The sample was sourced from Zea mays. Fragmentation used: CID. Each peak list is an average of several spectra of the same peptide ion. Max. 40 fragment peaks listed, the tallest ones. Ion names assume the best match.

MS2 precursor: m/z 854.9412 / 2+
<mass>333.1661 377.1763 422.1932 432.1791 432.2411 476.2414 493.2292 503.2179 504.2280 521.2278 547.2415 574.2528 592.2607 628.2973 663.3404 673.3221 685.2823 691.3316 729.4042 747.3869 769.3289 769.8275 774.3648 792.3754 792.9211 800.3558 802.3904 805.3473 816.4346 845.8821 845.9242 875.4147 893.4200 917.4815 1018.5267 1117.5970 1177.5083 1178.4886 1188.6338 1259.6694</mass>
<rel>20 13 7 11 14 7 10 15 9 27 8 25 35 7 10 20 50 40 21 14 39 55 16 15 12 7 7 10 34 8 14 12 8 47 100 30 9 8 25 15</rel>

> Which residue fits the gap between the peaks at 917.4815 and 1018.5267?
Delta = 101.0452; match: threonine (T) (residue mass 101.0477).

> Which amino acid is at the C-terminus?
Lysine, symbol K.

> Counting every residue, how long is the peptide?
17 residues.

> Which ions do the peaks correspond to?
1018.53 -> y10; 917.48 -> y9; 691.33 -> b7; 592.26 -> b6; 816.43 -> y8; 1117.60 -> y11; 521.23 -> b5; 574.25 -> b6-H2O; 1188.63 -> y12; 729.40 -> y7; 673.32 -> b7-H2O; 774.36 -> b8-H2O; 1259.67 -> y13; 503.22 -> b5-H2O; 792.38 -> b8; 747.39 -> y15++; 432.24 -> y4; 845.92 -> precursor-H2O++; 377.18 -> int. SFAA; 875.41 -> b9-H2O; 432.18 -> b4-H2O; 663.34 -> a7; 493.23 -> a5; 504.23 -> b5-H2O 13C; 893.42 -> b9

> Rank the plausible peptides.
{"SQSFAAVTTSPTVVGEK": 0.99}

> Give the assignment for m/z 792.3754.
mz=792.3754; ion=b8; description=the first 8 residues (SQSFAAVT), charge 1+

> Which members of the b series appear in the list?
b5, b6, b7, b8 and b9.